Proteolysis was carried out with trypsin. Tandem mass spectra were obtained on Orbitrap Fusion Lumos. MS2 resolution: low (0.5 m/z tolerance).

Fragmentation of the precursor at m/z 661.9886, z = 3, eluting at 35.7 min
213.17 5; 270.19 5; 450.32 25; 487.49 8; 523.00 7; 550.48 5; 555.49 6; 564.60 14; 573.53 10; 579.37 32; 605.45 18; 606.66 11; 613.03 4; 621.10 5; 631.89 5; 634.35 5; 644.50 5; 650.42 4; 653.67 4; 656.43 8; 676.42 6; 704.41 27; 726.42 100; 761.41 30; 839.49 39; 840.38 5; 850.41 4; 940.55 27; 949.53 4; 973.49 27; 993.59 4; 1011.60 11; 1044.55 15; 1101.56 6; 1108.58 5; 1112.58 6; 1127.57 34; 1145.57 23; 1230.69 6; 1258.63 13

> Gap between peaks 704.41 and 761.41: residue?
It works out to 57.00, which fits glycine (G) (residue mass 57.02).

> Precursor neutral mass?
Mass (neutral) 1982.944 Da, computed as (m/z − 1.00728) × 3.

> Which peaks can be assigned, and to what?
* 450.32 = y4
* 579.37 = y5 +E
* 726.42 = y6 +F
* 839.49 = y7 +L
* 940.55 = y8 +T
* 1011.60 = y9 +A
* 605.45 = b5
* 704.41 = b6 +V
* 761.41 = b7 +G
* 973.49 = b9 +PD
* 487.49 = b9^2
* 1044.55 = b10 +A
* 523.00 = b10^2
* 1145.57 = b11 +T
* 573.53 = b11^2
* 1258.63 = b12 +L
* 993.59 = y9-H2O
* 1108.58 = y10-H2O
* 631.89 = y12-H2O^2
* 1127.57 = b11-H2O
* 621.10 = b12-H2O^2
* 676.42 = a6

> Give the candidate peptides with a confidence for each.
FRDGEVGPDATLFEGFAR
Match confidence: firm

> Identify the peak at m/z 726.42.
m/z 726.42 represents y6, namely the last 6 residues (FEGFAR), charge 1+.

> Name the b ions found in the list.
b5, b6, b7, b9, b10, b11 and b12.